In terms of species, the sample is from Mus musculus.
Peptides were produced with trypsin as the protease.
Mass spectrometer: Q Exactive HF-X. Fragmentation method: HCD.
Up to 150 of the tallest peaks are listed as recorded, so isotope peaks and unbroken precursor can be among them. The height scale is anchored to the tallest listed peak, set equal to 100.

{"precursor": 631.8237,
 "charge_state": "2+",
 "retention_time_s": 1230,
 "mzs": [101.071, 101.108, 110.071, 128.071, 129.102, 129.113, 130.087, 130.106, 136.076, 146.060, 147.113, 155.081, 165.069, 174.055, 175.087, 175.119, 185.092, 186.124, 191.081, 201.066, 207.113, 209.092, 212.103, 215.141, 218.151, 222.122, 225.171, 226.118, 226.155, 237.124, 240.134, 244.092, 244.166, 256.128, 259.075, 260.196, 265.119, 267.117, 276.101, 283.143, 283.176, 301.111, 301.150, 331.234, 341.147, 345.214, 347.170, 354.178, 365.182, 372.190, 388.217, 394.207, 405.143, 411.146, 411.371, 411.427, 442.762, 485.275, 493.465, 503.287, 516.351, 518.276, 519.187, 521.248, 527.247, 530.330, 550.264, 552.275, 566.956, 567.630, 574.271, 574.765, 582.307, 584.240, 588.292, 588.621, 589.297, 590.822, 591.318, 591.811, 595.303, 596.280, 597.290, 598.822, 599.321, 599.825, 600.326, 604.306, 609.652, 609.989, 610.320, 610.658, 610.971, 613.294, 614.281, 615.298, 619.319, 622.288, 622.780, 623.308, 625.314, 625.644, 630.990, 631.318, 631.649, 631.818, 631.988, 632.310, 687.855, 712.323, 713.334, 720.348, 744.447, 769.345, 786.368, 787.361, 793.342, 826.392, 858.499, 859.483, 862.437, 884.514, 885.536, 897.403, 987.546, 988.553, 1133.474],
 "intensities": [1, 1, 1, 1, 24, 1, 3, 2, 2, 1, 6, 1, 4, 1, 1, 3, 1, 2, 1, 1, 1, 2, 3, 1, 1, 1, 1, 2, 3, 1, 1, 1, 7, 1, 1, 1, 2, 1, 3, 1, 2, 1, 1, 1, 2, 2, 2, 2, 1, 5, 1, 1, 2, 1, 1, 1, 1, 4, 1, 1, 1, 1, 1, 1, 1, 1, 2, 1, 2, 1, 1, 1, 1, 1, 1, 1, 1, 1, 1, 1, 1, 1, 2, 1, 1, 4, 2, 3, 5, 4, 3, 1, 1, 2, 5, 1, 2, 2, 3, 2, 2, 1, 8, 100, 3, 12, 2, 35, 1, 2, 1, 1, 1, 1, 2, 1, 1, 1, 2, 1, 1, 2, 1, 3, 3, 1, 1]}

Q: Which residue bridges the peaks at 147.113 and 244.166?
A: The gap comes to 97.053. The residue that fits is proline (P), residue mass 97.053.

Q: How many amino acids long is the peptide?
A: It has 11 residues.

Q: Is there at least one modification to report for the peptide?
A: The answer is yes: oxidation on M1.

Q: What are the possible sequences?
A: {"M[Oxidation]QENITGKTPK": "99%"}

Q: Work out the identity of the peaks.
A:
y1: 147.113
y2: 244.166
y3: 345.214
y5: 530.330
y8: 858.499
y9: 987.546
b2: 276.101
b3: 405.143
b4: 519.187
y1-18: 129.102
y1-17: 130.087
y2-18: 226.155
y9-18(2+): 485.275
b2-64: 212.103
b2-17: 259.075
b3-64: 341.147
b10-17(2+): 550.264
parent-64(2+): 599.825
parent-17(2+): 623.308
int TGKT: 388.217
imm Q: 101.071
imm K: 101.108
y1-18 iso1: 130.106
parent-64(2+) iso1: 600.326
y9 iso1: 988.553

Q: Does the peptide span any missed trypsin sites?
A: Yes; the enzyme missed 1, after K8.

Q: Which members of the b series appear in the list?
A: b2, b3 and b4.